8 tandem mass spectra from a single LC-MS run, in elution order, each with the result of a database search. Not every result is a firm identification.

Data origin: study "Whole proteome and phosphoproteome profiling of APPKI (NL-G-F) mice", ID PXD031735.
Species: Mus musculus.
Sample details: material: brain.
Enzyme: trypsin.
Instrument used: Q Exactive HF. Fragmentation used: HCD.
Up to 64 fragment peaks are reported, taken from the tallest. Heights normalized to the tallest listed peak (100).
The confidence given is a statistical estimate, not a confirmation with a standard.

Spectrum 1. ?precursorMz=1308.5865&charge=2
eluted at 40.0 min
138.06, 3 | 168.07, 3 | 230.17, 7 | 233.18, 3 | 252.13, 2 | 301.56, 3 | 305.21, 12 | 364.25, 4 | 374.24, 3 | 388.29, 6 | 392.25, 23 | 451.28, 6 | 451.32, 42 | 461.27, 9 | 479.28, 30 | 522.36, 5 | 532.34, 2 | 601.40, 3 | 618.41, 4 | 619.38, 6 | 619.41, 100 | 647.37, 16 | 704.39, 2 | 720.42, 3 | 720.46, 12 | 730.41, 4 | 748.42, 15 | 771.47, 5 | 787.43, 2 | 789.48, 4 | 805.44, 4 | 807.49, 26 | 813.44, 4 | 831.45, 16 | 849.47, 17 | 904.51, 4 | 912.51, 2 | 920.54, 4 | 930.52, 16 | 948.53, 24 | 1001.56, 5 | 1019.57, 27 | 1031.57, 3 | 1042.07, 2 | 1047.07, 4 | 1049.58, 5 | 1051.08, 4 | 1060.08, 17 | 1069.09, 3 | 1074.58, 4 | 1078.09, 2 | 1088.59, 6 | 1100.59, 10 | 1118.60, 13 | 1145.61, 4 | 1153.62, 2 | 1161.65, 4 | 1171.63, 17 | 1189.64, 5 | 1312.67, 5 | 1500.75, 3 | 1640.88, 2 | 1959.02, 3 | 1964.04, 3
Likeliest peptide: (+304.21)-GS(+79.97)ETGSETHES(+79.97)DLAPSDK(+304.21) isolated at M+1
Reliability: 0.10
Alternatives: (+304.21)-GSET(+79.97)GSETHES(+79.97)DLAPSDK(+304.21) isolated at M+1 - 0.10; (+304.21)-GSETGS(+79.97)ETHES(+79.97)DLAPSDK(+304.21) isolated at M+1 - 0.05
Positional isomers that this scan does not fully resolve.
Neutral mass: 2615.158 Da (M+1 peak)
Fragment annotation, assuming the first:
ion	m/z
whole tag	305.21
y1	451.32
y7-H2O	1031.57
y7	1049.58
y8-H3PO4	1118.60

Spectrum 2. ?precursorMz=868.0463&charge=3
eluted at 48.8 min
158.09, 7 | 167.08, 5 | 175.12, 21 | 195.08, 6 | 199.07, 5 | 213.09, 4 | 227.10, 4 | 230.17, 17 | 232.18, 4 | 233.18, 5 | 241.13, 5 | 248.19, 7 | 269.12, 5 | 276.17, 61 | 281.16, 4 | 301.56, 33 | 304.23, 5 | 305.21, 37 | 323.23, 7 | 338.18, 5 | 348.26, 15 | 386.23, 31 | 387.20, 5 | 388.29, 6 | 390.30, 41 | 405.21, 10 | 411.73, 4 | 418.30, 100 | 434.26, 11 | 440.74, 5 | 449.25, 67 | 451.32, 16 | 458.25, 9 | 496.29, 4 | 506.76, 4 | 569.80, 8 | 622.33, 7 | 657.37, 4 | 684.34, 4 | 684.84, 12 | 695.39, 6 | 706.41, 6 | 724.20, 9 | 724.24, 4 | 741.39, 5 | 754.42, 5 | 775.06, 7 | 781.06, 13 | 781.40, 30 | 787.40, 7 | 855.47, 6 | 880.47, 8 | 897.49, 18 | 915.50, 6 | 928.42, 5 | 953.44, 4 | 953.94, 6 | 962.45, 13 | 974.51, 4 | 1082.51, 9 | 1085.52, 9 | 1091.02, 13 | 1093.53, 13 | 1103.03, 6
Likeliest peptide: (+304.21)-LPS(+79.97)SSSEM(+15.99)GSQDGS(+79.97)PLRETR isolated at M+1
Reliability: 0.35
Alternatives: (+304.21)-LPSS(+79.97)SSEM(+15.99)GSQDGS(+79.97)PLRETR isolated at M+1 - 0.20; (+304.21)-LPSSS(+79.97)SEM(+15.99)GSQDGS(+79.97)PLRETR isolated at M+1 - 0.15; (+304.21)-LPSSSS(+79.97)EM(+15.99)GSQDGS(+79.97)PLRETR isolated at M+1 - 0.10
Positional isomers that this scan does not fully resolve.
Protein match: Glutathione hydrolase 7 (Ggt7, Q99JP7); Taxon: Mus musculus; Neutral mass: 2601.117 Da (M+1 peak)
Fragment annotation, assuming the first:
ion	m/z
y1-NH3	158.09
y1	175.12
y2	276.17
y4^2	281.16
whole tag	305.21
y6^2	386.23
y3-H2O	387.20
a1	390.30
y3	405.21
b1	418.30
y8-H3PO4^2	449.25
int PLRE	496.29
y9-H3PO4^2	506.76
y5-NH3	657.37
y6-NH3	754.42
y8-H3PO4	897.49
b7-H3PO4	974.51

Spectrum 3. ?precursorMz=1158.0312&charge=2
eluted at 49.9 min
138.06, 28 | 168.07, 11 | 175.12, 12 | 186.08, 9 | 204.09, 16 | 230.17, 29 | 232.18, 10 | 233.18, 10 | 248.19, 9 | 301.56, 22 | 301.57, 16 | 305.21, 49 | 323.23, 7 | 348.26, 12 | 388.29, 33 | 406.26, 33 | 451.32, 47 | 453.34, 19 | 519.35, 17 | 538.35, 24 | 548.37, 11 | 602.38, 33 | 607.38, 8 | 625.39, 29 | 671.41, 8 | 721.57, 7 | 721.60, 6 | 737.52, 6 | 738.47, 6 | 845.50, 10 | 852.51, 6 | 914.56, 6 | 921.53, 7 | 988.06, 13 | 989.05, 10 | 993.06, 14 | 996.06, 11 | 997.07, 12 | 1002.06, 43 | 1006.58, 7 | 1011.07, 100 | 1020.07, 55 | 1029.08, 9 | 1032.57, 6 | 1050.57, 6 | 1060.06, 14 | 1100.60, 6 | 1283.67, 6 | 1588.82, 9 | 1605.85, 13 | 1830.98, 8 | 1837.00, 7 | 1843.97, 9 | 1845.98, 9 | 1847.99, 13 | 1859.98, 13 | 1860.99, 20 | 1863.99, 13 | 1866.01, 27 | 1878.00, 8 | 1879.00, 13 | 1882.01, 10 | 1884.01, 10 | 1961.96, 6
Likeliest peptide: (+304.21)-TLT(+79.97)SGS(+79.97)RES(+79.97)NISSK(+304.21)
Reliability: 0.40
Alternatives: (+304.21)-TLT(+79.97)S(+79.97)GSRES(+79.97)NISSK(+304.21) - 0.40; (+304.21)-TLTS(+79.97)GS(+79.97)RES(+79.97)NISSK(+304.21) - 0.15
Positional isomers that this scan does not fully resolve.
Protein match: BTB/POZ domain-containing protein KCTD16 (Kctd16, Q5DTY9); Taxon: Mus musculus; Neutral mass: 2314.048 Da
Fragment annotation, assuming the first:
ion	m/z
whole tag	305.21
b1	406.26
y1	451.32
b2	519.35
y2	538.35
b3-H3PO4	602.38
y3-H2O	607.38
y3	625.39
y4	738.47
y5	852.51
y6-H3PO4	921.53
y7-H3PO4	1050.57

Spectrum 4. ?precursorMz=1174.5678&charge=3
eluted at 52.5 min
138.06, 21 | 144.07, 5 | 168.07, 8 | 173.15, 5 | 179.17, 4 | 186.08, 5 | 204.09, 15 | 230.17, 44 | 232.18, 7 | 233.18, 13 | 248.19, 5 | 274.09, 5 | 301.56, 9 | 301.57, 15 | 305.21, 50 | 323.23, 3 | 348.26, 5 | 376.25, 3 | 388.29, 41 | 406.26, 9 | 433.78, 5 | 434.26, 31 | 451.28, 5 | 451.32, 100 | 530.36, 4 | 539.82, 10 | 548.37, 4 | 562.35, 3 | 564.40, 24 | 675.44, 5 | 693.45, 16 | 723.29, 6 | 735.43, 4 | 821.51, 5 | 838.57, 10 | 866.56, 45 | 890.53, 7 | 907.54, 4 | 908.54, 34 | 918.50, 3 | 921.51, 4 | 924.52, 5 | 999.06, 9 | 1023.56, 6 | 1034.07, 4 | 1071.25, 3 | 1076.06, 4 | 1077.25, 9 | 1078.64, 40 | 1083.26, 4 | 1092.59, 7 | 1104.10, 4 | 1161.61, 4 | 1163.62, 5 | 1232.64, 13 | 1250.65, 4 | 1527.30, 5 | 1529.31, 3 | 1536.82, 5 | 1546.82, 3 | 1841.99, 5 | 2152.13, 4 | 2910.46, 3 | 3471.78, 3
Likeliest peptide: (+304.21)-EK(+304.21)PNS(+79.97)GGTK(+304.21)S(+79.97)DSAS(+79.97)DSQEIK(+304.21)
Reliability: 0.40
Alternatives: (+304.21)-EK(+304.21)PNS(+79.97)GGT(+79.97)K(+304.21)SDSAS(+79.97)DSQEIK(+304.21) - 0.25; (+304.21)-EK(+304.21)PNSGGT(+79.97)K(+304.21)S(+79.97)DSAS(+79.97)DSQEIK(+304.21) - 0.20; (+304.21)-EK(+304.21)PNSGGTK(+304.21)S(+79.97)DS(+79.97)AS(+79.97)DSQEIK(+304.21) - 0.05
Positional isomers that this scan does not fully resolve.
Protein match: Glycylpeptide N-tetradecanoyltransferase 2 (Nmt2, O70311); Taxon: Mus musculus; Neutral mass: 3520.682 Da
Fragment annotation, assuming the first:
ion	m/z
whole tag	305.21
a1	406.26
b2^2	433.78
b1	434.26
y1	451.32
int K(+304.21)P	530.36
y2	564.40
y3-H2O	675.44
y3	693.45
y4	821.51
a2	838.57
b2	866.56
y5-H2O	890.53
y5	908.54
y6	1023.56
y7-H3PO4	1092.59
y8-H3PO4	1163.62
y9-H3PO4	1250.65

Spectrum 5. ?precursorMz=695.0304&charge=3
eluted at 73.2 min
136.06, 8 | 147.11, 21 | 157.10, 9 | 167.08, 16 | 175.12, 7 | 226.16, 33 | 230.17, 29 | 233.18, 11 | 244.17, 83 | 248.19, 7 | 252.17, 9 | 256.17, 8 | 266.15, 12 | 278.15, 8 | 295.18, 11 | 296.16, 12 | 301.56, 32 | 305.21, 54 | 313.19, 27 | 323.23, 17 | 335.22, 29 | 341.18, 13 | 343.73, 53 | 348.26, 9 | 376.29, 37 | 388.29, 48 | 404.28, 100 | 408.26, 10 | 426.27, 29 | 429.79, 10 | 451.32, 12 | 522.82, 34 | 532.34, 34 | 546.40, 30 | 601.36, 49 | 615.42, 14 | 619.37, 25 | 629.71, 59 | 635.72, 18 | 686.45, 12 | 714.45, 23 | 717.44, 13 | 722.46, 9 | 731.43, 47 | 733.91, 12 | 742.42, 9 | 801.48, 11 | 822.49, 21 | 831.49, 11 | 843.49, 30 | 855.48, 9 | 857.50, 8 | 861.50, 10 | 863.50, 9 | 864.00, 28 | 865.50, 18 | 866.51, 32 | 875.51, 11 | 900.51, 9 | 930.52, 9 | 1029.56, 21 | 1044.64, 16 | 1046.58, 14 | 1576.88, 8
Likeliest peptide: unassigned
Neutral mass: 2082.069 Da

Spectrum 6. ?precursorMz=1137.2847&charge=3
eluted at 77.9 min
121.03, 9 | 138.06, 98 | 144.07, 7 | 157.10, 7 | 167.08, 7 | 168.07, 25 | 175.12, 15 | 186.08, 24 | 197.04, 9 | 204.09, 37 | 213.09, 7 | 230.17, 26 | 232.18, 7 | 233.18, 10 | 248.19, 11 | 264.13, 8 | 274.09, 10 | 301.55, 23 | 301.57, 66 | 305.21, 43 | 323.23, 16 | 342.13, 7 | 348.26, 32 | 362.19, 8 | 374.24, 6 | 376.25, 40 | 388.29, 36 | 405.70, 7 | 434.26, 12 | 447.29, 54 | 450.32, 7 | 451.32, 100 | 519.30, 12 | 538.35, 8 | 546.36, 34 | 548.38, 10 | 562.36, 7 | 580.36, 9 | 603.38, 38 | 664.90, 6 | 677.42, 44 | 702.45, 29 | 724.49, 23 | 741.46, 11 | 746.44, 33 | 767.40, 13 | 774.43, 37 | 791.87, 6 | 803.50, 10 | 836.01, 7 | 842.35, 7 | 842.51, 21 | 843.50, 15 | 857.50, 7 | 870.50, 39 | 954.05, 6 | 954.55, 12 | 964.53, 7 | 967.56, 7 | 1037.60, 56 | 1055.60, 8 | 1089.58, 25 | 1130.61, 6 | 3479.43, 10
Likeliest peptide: (+304.21)-AAVGVTGNDITTPPNK(+304.21)EPPPS(+79.97)PEK(+304.21) isolated at M+1
Reliability: 0.99
Protein match: Microtubule-associated protein 4 (Map4, P27546); Taxon: Mus musculus; Neutral mass: 3408.832 Da (M+1 peak)
Fragment annotation:
ion	m/z
int VG	157.10
whole tag	305.21
a1	348.26
b1	376.25
b2	447.29
y1	451.32
y7-H3PO4^2	519.30
b3	546.36
y2-H2O	562.36
y2	580.36
b4	603.38
y3	677.42
b5	702.45
int PPNK(+304.21)	741.46
y4-H3PO4	746.44
b6	803.50
b7-H2O	842.51
y5-H3PO4	843.50
int PPNK(+304.21)E	870.50
y12-H3PO4^2	954.05
y12-H3PO4^2+i	954.55
int PPNK(+304.21)EP	967.56
y7-H3PO4	1037.60
b9	1089.58

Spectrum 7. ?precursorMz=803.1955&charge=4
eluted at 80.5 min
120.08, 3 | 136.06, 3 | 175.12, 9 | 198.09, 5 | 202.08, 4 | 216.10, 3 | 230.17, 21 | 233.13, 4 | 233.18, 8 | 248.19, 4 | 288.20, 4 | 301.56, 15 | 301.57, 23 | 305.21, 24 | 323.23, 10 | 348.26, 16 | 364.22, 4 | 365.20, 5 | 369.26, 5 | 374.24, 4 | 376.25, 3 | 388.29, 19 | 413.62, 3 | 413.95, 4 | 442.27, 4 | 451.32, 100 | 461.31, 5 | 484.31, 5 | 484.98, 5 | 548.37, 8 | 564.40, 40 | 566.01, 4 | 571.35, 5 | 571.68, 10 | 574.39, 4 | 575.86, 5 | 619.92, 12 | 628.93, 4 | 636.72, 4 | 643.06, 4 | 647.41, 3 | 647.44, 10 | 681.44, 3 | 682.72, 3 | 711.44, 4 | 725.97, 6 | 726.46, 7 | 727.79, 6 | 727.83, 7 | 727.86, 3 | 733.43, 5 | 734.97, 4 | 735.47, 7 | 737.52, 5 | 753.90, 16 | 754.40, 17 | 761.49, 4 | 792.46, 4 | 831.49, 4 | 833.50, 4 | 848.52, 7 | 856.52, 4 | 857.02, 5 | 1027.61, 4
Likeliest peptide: (+304.21)-K(+304.21)K(+304.21)S(+79.97)PDFNLTGSQSNM(+15.99)LK(+304.21) isolated at M+2
Reliability: 0.45
Neutral mass: 3208.753 Da (M+2 peak)
Fragment annotation:
ion	m/z
F immonium	120.08
whole tag	305.21
b1^2	369.26
y1	451.32
y2	564.40
b3-H3PO4^2	619.92
y3-CH4SO	647.44
y3	711.44
b5-H3PO4^2	725.97
b5-H3PO4^2+i	726.46
b1	737.52
y4-CH4SO	761.49
y5-CH4SO	848.52
b7-H3PO4^2	856.52
b7-H3PO4^2+i	857.02

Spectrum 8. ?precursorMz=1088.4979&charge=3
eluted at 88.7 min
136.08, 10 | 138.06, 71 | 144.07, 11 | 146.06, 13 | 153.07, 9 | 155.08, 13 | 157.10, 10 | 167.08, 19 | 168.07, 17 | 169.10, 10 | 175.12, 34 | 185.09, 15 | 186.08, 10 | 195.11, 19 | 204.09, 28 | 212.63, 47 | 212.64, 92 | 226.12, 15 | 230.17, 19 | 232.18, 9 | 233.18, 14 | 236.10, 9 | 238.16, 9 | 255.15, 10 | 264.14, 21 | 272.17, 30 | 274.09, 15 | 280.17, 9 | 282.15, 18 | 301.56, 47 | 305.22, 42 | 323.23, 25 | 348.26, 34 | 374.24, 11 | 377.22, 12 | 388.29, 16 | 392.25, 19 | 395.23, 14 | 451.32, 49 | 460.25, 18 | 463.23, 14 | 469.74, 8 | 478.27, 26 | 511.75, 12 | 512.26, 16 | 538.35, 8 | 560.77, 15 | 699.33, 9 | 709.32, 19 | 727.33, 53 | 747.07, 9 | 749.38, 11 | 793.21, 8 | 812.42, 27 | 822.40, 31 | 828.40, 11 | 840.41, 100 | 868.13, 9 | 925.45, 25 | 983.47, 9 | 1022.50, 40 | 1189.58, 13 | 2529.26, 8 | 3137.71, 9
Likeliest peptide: [+304.2071]-SSC[+58.0055]SLPPS[+79.9663]LTTSTLASPS[+79.9663]PPSSGHSTPR isolated at M+2
Reliability: 0.20
Alternatives: [+304.2071]-SSC[+58.0055]SLPPSLTTSTLAS[+79.9663]PS[+79.9663]PPSSGHSTPR isolated at M+2 - 0.15; [+304.2071]-SSC[+58.0055]SLPPS[+79.9663]LTTSTLAS[+79.9663]PSPPSSGHSTPR isolated at M+2 - 0.10; [+304.2071]-SSC[+58.0055]SLPPSLT[+79.9663]TSTLASPS[+79.9663]PPSSGHSTPR isolated at M+2 - 0.05
Positional isomers that this scan does not fully resolve.
Neutral mass: 3262.472 Da (M+2 peak)
Fragment annotation, assuming the first:
ion	m/z
y1	175.12
y2-NH3	255.15
int PPS-H2O	264.14
y2	272.17
int PPS	282.15
whole tag	305.22
b1	392.25
int SLPP	395.23
y4	460.25
y9^2	463.23
y10^2	511.75
y10^2+i	512.26
a4	699.33
b4-H2O	709.32
b4	727.33
a5	812.42
b5-H2O	822.40
y8	828.40
b5	840.41
y9	925.45
y10	1022.50